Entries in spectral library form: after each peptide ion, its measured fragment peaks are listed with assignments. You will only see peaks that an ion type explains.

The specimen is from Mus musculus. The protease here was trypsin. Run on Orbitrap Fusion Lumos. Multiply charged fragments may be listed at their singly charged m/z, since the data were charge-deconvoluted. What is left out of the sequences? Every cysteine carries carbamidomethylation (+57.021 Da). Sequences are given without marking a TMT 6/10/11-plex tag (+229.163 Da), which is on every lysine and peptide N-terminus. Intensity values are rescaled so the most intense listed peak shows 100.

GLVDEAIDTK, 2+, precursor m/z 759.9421
230.17 7 [intact tag] / 287.19 3 [b1] / 372.28 2 [a2] / 376.28 3 [y1] / 400.28 5 [b2]
477.32 13 [y2] / 499.34 3 [b3] / 592.35 3 [y3] / 614.37 12 [b4] / 705.44 2 [y4]
715.42 1 [a5] / 743.41 6 [b5] / 750.94 3 [precursor-H2O++] / 776.47 4 [y5] / 814.45 6 [b6]
905.52 6 [y6] / 927.54 4 [b7] / 1020.54 5 [y7] / 1042.56 15 [b8] / 1119.61 3 [y8]
1518.88 100 [precursor]
Chance of being right: 0.99

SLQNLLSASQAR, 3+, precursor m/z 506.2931
101.07 2 [imm(Q)] / 158.09 2 [y1-NH3] / 175.12 7 [y1] / 201.12 1 [int(LS)] / 216.10 2 [int(SQ)]
229.13 2 [y2-NH3] / 230.17 4 [intact tag] / 246.16 1 [y2] / 317.20 4 [b1] / 402.29 3 [a2]
430.29 20 [b2] / 461.25 11 [y4] / 530.35 2 [a3] / 532.29 14 [y5] / 558.35 37 [b3]
619.32 85 [y6] / 644.40 9 [a4] / 655.36 1 [b4-NH3] / 672.39 100 [b4] / 714.39 5 [y7-H2O]
732.40 17 [y7] / 757.48 2 [a5] / 785.47 11 [b5] / 845.49 1 [y8]
Chance of being right: 0.99

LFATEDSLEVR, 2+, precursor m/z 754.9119
120.08 2 [imm(F)] / 175.12 7 [y1] / 230.17 15 [intact tag] / 257.16 2 [y2-NH3] / 274.19 14 [y2]
315.26 3 [a1] / 343.25 11 [b1] / 490.32 6 [b2] / 561.36 3 [b3] / 603.35 14 [y5]
662.41 2 [b4] / 718.38 1 [y6] / 745.90 2 [precursor-H2O++] / 791.45 2 [b5] / 847.42 2 [y7]
906.48 16 [b6] / 948.46 3 [y8] / 975.50 2 [b7-H2O] / 993.51 9 [b7] / 1019.50 6 [y9]
1088.59 2 [b8-H2O] / 1106.60 3 [b8] / 1166.57 14 [y10] / 1207.64 2 [a9] / 1235.64 8 [b9]
1508.82 100 [precursor]
Chance of being right: 0.99

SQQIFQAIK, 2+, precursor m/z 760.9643
120.08 1 [imm(F)] / 230.17 20 [intact tag] / 317.20 3 [b1] / 376.28 14 [y1] / 445.26 3 [b2]
489.36 2 [y2] / 545.33 3 [a3] / 560.40 7 [y3] / 573.32 13 [b3] / 658.41 2 [a4]
686.40 8 [b4] / 688.46 4 [y4] / 833.47 7 [b5] / 835.53 11 [y5] / 933.53 2 [a6]
948.61 5 [y6] / 961.53 10 [b6] / 1032.57 10 [b7] / 1076.67 1 [y7] / 1145.65 5 [b8]
1520.93 100 [precursor]
Chance of being right: 0.99